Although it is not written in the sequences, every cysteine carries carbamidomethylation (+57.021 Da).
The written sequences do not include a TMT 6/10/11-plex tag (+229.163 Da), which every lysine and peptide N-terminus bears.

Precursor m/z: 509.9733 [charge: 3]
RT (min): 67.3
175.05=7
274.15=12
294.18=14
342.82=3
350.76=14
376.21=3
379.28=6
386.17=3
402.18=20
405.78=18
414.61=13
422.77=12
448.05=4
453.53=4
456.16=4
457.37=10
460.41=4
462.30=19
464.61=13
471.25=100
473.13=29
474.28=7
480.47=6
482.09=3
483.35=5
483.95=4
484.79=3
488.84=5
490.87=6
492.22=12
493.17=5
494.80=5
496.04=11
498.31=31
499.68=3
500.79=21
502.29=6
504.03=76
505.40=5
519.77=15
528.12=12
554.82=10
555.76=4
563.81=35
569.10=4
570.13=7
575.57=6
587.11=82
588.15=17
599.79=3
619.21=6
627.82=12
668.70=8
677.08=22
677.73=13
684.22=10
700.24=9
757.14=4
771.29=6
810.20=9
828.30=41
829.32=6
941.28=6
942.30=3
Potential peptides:
* LLLDSGINAQVR (99%)
Mods: only the fixed ones
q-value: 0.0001
Organism: Mus musculus
Order taken from the database: L1-D4
Assignments:
- y1 +R, 175.05
- y2 +V, 274.15
- y3 +Q, 402.18
- y4 +A, 473.13
- y5 +N, 587.11
- y5²⁺, 294.18
- y6 +I, 700.24
- y6²⁺, 350.76
- y7²⁺ +G, 379.28
- y8²⁺ +S, 422.77
- b4, 684.22
- b5 +S, 771.29
- b6 +G, 828.30
- b6²⁺, 414.61
- b7²⁺ +I, 471.25
- b9²⁺ +NA, 563.81
- b10²⁺ +Q, 627.82
- b11²⁺ +V, 677.08
- y5-NH3, 570.13
- b6-H2O²⁺, 405.78
- b7-H2O²⁺, 462.30
- b9-H2O²⁺, 554.82
- prec-H2O³⁺, 504.03
- y4 13C, 474.28
- y5 13C, 588.15
- b6 13C, 829.32

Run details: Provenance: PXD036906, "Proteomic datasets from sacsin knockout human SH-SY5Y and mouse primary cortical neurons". The sample originates from Mus musculus. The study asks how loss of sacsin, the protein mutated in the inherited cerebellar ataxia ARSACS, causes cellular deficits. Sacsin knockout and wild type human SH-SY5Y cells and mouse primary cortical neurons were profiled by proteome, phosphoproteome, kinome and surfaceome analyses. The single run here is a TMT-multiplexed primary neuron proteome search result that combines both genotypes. Cleavage enzyme: trypsin. MS2 fragmentation method: CID. Fragments were measured at unit resolution, so match them within 0.5 m/z.